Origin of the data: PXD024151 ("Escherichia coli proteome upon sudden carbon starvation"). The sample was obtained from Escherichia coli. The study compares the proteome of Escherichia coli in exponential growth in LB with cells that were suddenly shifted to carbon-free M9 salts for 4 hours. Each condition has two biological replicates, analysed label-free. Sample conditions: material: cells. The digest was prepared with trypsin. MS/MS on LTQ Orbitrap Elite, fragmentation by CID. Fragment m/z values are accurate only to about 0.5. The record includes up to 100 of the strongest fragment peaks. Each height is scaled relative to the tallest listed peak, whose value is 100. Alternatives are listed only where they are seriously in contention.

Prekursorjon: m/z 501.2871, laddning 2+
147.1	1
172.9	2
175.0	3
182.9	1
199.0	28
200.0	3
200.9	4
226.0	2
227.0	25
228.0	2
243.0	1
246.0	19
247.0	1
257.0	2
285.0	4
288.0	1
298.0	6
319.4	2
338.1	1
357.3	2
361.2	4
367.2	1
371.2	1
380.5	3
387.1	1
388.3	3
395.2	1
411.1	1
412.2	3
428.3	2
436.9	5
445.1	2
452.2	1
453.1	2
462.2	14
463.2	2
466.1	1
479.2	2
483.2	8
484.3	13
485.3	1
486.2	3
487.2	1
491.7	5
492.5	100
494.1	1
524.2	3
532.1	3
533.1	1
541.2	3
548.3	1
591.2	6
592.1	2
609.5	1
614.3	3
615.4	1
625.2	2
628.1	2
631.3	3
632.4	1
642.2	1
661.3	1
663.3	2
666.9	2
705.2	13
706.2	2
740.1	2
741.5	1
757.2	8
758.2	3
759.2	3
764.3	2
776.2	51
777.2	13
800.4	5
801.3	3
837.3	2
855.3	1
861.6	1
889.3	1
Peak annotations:
- y5, 532.1
- y6, 631.3
- y8²⁺, 436.9
- y6-NH3, 614.3
- p-H2O²⁺, 492.5
- y6-NH3 13C, 615.4
- y6 13C, 632.4
Call: EIKVNVGDK - 50% or ELKVNVGDK - 50%
Measured neutral mass: 1000.560 Da